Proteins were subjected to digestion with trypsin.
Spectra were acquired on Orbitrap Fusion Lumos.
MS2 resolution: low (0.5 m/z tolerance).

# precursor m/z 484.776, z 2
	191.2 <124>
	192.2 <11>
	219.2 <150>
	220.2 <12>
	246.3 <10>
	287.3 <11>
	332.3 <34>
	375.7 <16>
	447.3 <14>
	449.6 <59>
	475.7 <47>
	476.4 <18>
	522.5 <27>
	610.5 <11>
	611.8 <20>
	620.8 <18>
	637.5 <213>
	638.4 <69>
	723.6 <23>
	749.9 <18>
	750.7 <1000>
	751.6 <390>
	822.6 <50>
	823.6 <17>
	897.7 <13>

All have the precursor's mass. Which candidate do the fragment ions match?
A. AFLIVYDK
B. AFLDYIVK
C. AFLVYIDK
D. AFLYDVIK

Choice B, AFLDYIVK.

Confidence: 99%
Explained peaks: a2 = 191.2; b2 = 219.2; y2 = 246.3; b3 = 332.3; b4 = 447.3; y7++ = 449.6; y4 = 522.5; b5 = 610.5; y5 = 637.5; y5 isotope = 638.4; b6 = 723.6; y6 = 750.7; y6 isotope = 751.6; b7 = 822.6; b7 isotope = 823.6